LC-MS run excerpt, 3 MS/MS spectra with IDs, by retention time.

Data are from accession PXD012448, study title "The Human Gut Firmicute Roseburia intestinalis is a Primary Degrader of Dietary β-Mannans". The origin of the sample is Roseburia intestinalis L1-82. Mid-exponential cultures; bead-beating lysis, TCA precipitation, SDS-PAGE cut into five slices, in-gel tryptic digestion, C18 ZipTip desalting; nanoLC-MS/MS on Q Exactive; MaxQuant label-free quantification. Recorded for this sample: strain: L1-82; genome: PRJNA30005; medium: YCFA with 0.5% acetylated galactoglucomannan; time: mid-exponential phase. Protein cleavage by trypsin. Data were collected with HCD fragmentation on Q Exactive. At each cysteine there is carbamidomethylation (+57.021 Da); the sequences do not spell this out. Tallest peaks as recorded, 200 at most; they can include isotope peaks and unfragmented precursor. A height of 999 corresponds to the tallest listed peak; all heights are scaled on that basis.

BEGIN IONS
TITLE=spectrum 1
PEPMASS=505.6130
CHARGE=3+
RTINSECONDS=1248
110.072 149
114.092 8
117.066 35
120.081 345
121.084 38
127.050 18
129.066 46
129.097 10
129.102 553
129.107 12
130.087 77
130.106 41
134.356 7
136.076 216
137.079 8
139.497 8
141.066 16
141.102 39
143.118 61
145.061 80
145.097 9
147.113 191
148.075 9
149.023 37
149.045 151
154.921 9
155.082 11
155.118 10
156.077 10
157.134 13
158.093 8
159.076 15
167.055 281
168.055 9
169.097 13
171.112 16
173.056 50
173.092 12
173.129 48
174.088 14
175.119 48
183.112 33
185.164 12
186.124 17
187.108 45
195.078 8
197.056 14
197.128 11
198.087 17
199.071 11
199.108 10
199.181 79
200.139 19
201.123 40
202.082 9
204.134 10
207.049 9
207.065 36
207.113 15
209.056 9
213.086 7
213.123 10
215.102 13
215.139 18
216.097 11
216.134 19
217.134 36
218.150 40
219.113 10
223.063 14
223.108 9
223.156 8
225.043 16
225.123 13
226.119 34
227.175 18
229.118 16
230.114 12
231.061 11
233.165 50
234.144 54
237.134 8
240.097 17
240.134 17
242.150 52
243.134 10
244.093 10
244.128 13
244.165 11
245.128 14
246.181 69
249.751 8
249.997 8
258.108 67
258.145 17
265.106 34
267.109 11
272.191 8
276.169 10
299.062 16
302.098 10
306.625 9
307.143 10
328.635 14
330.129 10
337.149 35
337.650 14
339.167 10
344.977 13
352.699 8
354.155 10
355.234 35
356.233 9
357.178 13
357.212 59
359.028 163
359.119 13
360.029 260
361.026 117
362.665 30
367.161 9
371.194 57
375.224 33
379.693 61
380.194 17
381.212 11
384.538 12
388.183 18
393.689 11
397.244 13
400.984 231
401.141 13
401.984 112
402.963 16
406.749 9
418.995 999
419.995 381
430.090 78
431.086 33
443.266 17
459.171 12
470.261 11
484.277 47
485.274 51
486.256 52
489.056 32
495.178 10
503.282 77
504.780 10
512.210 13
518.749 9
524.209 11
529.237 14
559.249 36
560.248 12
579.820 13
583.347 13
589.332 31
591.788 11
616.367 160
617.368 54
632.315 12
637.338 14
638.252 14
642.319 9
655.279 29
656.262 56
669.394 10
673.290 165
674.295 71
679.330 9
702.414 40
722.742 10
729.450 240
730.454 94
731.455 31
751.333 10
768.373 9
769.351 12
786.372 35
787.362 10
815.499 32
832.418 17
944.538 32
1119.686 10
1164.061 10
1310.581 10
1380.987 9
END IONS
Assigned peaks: a2 (117.066); b2-H2O (127.050); y1-H2O (129.102); y1-NH3 (130.087); y1-H2O M+1 (130.106); b2 (145.061); y1 (147.113); b5^2+ (223.108); y2 (246.181); b7-NH3^2+ (328.635); b7^2+ (337.149); b7^2+ M+1 (337.650); internal QEV-H2O (339.167); internal LIQ (355.234); internal QEV (357.178); y3-H2O (357.212); internal IQE (371.194); y3 (375.224); b4 (388.183); b8^2+ (393.689); internal N[Deamidated]GNN (401.141); internal IQEV (470.261); internal LIQE (484.277); y4-H2O (485.274); y4-NH3 (486.256); y4 (503.282); b6 (559.249); b6 M+1 (560.248); y5 (616.367); y5 M+1 (617.368); b7-H2O (655.279); b7-NH3 (656.262); b7 (673.290); b7 M+1 (674.295); y6 (729.450); y6 M+1 (730.454); y6 M+2 (731.455); b8-NH3 (769.351); b8 (786.372)
Proposed sequence: GSKN[Deamidated]GNNILIQEVK [fairly high, 95%]
Backbone bonds with an ion: 11 of 13; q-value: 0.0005

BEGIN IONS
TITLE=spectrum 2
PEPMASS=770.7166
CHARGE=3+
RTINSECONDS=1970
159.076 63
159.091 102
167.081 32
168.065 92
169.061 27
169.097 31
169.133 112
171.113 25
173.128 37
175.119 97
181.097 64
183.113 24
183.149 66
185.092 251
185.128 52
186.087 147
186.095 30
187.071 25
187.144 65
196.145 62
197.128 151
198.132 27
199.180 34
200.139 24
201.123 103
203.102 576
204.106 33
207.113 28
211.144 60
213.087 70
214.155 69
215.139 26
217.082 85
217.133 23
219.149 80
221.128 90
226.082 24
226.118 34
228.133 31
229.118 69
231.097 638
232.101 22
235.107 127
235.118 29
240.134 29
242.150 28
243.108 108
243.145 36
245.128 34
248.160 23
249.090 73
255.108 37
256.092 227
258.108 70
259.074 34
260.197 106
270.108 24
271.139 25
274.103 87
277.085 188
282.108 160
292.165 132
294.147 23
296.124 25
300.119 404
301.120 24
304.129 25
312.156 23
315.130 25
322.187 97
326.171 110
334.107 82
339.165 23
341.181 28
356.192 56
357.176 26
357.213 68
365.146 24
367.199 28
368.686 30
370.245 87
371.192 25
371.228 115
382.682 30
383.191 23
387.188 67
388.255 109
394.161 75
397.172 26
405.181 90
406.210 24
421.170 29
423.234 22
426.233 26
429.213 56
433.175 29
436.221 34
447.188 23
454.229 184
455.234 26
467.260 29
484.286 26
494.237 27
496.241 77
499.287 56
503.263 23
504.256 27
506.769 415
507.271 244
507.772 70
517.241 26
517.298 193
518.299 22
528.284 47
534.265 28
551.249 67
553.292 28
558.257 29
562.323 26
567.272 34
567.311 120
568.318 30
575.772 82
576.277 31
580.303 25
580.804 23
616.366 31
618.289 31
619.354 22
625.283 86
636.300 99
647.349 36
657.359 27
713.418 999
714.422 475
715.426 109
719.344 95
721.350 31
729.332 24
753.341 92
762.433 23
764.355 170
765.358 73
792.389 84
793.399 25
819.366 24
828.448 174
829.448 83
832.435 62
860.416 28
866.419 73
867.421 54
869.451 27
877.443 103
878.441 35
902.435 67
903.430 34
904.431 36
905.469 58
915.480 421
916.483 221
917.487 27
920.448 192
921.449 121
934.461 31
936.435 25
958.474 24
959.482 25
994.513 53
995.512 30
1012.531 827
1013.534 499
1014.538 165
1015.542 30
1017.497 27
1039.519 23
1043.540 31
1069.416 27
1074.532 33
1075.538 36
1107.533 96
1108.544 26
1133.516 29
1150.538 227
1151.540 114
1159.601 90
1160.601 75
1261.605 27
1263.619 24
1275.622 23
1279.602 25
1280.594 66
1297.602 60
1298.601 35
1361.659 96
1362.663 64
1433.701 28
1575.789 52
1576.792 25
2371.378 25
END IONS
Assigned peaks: internal GT (159.076); internal PS-H2O (167.081); internal PV-CO (169.133); internal LG (171.113); internal PS (185.092); internal PS M+1 (186.095); internal PV (197.128); internal PV M+1 (198.132); internal VE-CO (201.123); a2 (203.102); a2 M+1 (204.106); b2-H2O (213.087); internal QL-CO (214.155); internal TD (217.082); internal FP-CO (217.133); internal VE (229.118); b2 (231.097); b2 M+1 (232.101); internal QL (242.150); internal NQ (243.108); internal KN (243.145); internal FP (245.128); internal GTD-H2O (256.092); internal EQ (258.108); y2 (260.197); internal GTD (274.103); internal PSD-H2O (282.108); internal YK (292.165); internal PSD (300.119); internal PSD M+1 (301.120); internal DPV (312.156); internal PVE (326.171); internal VEQ-H2O (339.165); internal NQL (356.192); internal VEQ (357.176); y6^2+ (357.213); y3-H2O (370.245); internal EQL (371.192); y3-NH3 (371.228); b6^2+ (382.682); internal LGTD (387.188); y3 (388.255); b3 (394.161); internal PSDP (397.172); y7-NH3^2+ (406.210); internal GTDF (421.170); internal DFPS (447.188); internal PVEQ (454.229); internal PVEQ M+1 (455.234); internal KNQL (484.286); internal PSDPV (496.241); y4-H2O (499.287); y9^2+ (506.769); y9^2+ M+1 (507.271); y9^2+ M+2 (507.772); y4 (517.298); y4 M+1 (518.299); internal YKNQ (534.265); internal PVEQL (567.311); internal PVEQL M+1 (568.318); b10^2+ (575.772); b10^2+ M+1 (576.277); y10^2+ (580.303); y10^2+ M+1 (580.804); y5 (616.366); b5-H2O (618.289); internal PSDPVE (625.283); b5 (636.300); y6 (713.418); y6 M+1 (714.422); y6 M+2 (715.426); b6 (764.355); b6 M+1 (765.358); y7 (828.448); y7 M+1 (829.448); b7-NH3 (860.416); b7 (877.443); b7 M+1 (878.441); y8 (915.480); y8 M+1 (916.483); y8 M+2 (917.487); b8 (934.461); y9-H2O (994.513); y9-H2O M+1 (995.512); y9 (1012.531); y9 M+1 (1013.534); y9 M+2 (1014.538); y9 M+3 (1015.542); b9-H2O (1017.497); b10-NH3 (1133.516); b10 (1150.538); b10 M+1 (1151.540); y10 (1159.601); y10 M+1 (1160.601); b11-H2O (1279.602); b11 (1297.602); b11 M+1 (1298.601)
Proposed sequence: TEYKNQLGTDFPSDPVEQLK with an M+1 precursor [high, 99%]
Backbone bonds with an ion: 15 of 19; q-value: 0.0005

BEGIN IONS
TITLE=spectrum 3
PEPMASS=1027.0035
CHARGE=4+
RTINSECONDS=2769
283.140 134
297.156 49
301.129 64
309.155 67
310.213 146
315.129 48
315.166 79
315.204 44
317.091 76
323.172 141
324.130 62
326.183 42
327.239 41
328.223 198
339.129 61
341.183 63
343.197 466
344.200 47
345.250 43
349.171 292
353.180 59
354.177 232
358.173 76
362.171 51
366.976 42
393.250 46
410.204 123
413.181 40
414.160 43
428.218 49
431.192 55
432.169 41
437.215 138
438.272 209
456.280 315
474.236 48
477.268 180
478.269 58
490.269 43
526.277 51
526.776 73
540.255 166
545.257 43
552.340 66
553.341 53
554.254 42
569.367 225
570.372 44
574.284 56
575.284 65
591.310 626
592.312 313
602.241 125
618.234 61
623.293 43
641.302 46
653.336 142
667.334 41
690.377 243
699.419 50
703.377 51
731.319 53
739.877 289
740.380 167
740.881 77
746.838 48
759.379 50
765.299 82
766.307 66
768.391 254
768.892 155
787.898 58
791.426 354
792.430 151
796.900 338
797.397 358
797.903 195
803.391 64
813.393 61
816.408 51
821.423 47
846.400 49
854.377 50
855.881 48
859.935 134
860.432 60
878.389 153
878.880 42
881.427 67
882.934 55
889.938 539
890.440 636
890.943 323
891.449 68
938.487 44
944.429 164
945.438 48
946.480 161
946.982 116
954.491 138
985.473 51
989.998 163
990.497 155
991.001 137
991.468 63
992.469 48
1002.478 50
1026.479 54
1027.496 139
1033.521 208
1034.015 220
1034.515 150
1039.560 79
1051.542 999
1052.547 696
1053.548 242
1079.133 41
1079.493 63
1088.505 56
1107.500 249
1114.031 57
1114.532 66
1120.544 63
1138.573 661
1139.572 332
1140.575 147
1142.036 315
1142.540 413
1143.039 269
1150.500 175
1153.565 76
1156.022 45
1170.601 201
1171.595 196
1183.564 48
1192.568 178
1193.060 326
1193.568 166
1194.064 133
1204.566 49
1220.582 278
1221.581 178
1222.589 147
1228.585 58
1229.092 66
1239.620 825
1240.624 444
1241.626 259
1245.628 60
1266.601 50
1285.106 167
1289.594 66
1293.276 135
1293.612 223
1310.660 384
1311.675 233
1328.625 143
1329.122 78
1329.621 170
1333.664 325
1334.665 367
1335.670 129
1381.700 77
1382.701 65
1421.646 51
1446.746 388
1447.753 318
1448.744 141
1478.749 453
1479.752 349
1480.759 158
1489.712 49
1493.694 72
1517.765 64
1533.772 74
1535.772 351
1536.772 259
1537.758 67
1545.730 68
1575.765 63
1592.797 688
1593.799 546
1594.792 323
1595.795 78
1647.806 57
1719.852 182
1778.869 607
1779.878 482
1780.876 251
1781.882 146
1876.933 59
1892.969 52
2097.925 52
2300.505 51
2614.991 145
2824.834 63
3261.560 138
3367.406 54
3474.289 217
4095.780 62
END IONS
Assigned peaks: internal GGPA (283.140); internal GPAA (297.156); internal WGG (301.129); b3-H2O (310.213); internal ISN (315.166); internal GEH (324.130); b3 (328.223); internal PAAT (341.183); internal ITQ (343.197); internal ITQ M+1 (344.200); y3 (349.171); internal NKD (358.173); internal PYT (362.171); internal HMY (432.169); b4-H2O (438.272); b4 (456.280); internal SSIW (474.236); y4 (477.268); y4 M+1 (478.269); internal TQLF (490.269); y9^2+ (526.277); y9^2+ M+1 (526.776); internal HMYI (545.257); b5-NH3 (552.340); b5-NH3 M+1 (553.341); b5 (569.367); b5 M+1 (570.372); y5-NH3 (574.284); internal PYTVN (575.284); y5 (591.310); y5 M+1 (592.312); b11^2+ (667.334); y6 (690.377); internal PYTVNK (703.377); y14^2+ (739.877); y14^2+ M+1 (740.380); y14^2+ M+2 (740.881); y15-H2O^2+ (759.379); y15^2+ (768.391); y15^2+ M+1 (768.892); y16-H2O^2+ (787.898); y7 (791.426); y7 M+1 (792.430); y16^2+ (796.900); y16^2+ M+1 (797.397); y16^2+ M+2 (797.903); b15^2+ (859.935); b15^2+ M+1 (860.432); y17-NH3^2+ (881.427); y17^2+ (889.938); y17^2+ M+1 (890.440); y17^2+ M+2 (890.943); y17^2+ M+3 (891.449); y18^2+ (946.480); y18^2+ M+1 (946.982); y8 (954.491); y19^2+ (989.998); y19^2+ M+1 (990.497); y19^2+ M+2 (991.001); y20^2+ (1033.521); y20^2+ M+1 (1034.015); y20^2+ M+2 (1034.515); b9 (1039.560); y9 (1051.542); y9 M+1 (1052.547); y9 M+2 (1053.548); y10 (1138.573); y10 M+1 (1139.572); y10 M+2 (1140.575); y22^2+ (1142.036); y22^2+ M+1 (1142.540); y22^2+ M+2 (1143.039); b10-NH3 (1153.565); b10 (1170.601); b10 M+1 (1171.595); y23-H2O^2+ (1183.564); y23^2+ (1192.568); y23^2+ M+1 (1193.060); y23^2+ M+2 (1193.568); y23^2+ M+3 (1194.064); y11 (1239.620); y11 M+1 (1240.624); y11 M+2 (1241.626); y25^2+ (1285.106); y12 (1310.660); y26^2+ (1328.625); y26^2+ M+1 (1329.122); y26^2+ M+2 (1329.621); b11 (1333.664); b11 M+1 (1334.665); b11 M+2 (1335.670); y13 (1381.700); y13 M+1 (1382.701); b12 (1446.746); b12 M+1 (1447.753); y14 (1478.749); y14 M+1 (1479.752); y14 M+2 (1480.759); y15-H2O (1517.765); b13 (1533.772); y15 (1535.772); y15 M+1 (1536.772); y16-NH3 (1575.765); y16 (1592.797); y16 M+1 (1593.799); y16 M+2 (1594.792); y16 M+3 (1595.795); b14 (1647.806); y17 (1778.869); y17 M+1 (1779.878); y17 M+2 (1780.876); y17 M+3 (1781.882); b17 (1876.933)
Proposed sequence: LITQLFGEHMYISNATGCSSIWGGPAATSPYTVNKDSK with an M+3 precursor [high, 99%]
Backbone bonds with an ion: 30 of 37; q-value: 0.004